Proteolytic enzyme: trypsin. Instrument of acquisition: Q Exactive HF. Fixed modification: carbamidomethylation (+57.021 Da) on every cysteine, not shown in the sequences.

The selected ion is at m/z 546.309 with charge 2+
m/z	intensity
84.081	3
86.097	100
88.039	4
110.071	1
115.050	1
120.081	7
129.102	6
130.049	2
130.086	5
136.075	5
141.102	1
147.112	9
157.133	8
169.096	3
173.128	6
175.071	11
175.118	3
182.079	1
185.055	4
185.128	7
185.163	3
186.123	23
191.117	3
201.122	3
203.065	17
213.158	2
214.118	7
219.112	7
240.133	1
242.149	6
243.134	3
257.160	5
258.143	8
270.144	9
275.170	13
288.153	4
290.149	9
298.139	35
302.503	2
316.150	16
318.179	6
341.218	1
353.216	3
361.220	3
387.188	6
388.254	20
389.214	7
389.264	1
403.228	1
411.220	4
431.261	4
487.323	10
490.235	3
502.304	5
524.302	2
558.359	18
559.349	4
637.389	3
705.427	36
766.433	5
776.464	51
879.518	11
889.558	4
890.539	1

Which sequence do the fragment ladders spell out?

Taking the precursor at m/z 546.309 with its charge of 2+, we get a neutral mass of 1090.603 Da.

Beginning at water plus a proton (19.018), read the y ions from the C-terminus:
y1 147.112: +128.094 = K
y2 275.170: +128.058 = Q
y3 388.254: +113.084 = L/I
y4 487.323: +99.069 = V
y5 558.359: +71.036 = A
y6 705.427: +147.068 = F
y7 776.464: +71.037 = A
y8 889.558: +113.094 = L/I
The gap from the last y ion to the whole peptide (MH+) is 202.05, which corresponds to a gap, perhaps D + S

In the b series, reading runs from the N-terminus and begins at a proton (1.007):
b2 203.065: +202.058 = a gap, perhaps A + M, or D + S
b3 316.150: +113.085 = L/I
b4 387.188: +71.038 = A

The steps fix {202.058}LAFAVLQK, where a mass stands for residues that they leave open. Each L may be isoleucine.

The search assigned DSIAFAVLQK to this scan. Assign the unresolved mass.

- DS: calculated 202.059, observed 202.058
Whole peptide: calculated 1090.602 Da, measured 1090.603.

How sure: 0.99
Annotation: 84.081 = immonium K-NH3, 86.097 = immonium L/I, 88.039 = a1, 120.081 = immonium F, 129.102 = y1-H2O, 130.086 = y1-NH3, 147.112 = y1, 157.133 = IA-CO internal, 173.128 = SI-CO internal, 175.071 = a2, 185.055 = b2-H2O, 185.128 = IA internal, 185.163 = VL-CO internal, 191.117 = AF-CO internal, 201.122 = SI internal, 203.065 = b2, 213.158 = VL internal, 219.112 = AF internal, 242.149 = LQ internal, 257.160 = y2-H2O, 258.143 = y2-NH3, 275.170 = y2, 288.153 = a3, 290.149 = AFA internal, 298.139 = b3-H2O, 316.150 = b3, 318.179 = FAV internal, 341.218 = VLQ internal, 353.216 = y6²⁺, 387.188 = b4, 388.254 = y3, 389.214 = AFAV internal, 431.261 = FAVL internal, 487.323 = y4, 558.359 = y5, 705.427 = y6, 776.464 = y7, 889.558 = y8
Looks chimeric with: NVIEILTYK [z=2] - 214.118 = b2, 411.220 = y3, 637.389 = y5, 766.433 = y6, 879.518 = y7